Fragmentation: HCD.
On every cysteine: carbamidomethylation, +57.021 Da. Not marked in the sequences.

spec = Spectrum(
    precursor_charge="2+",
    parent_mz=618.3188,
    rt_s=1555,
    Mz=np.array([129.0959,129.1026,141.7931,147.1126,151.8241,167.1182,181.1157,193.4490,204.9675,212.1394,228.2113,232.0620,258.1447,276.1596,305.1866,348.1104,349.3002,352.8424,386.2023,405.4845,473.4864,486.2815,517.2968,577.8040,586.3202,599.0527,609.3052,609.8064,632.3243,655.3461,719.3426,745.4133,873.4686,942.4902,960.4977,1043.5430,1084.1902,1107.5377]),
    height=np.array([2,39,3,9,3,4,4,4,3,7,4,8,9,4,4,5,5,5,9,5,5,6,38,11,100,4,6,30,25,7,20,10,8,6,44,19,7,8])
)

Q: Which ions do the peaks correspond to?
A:
y1 +K 147.1126
y2 +E 276.1596
y4 +LQ 517.2968
y5 +D 632.3243
y6 +I 745.4133
y7 +Q 873.4686
y9 +M[Oxidation]S 1107.5377
b6 719.3426
b8 +LQ 960.4977
y1-H2O 129.1026
y2-H2O 258.1447
y3-H2O 386.2023
y8-H2O 942.4902
y9-CH4SO 1043.5430
b2-CH4SO 212.1394
b6-CH4SO 655.3461
precursor-CH4SO²⁺ 586.3202
precursor-H2O²⁺ 609.3052
precursor-NH3²⁺ 609.8064

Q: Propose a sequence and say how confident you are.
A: KM[Oxidation]SQIDLQEK - very strong

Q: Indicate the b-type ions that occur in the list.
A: b6 and b8.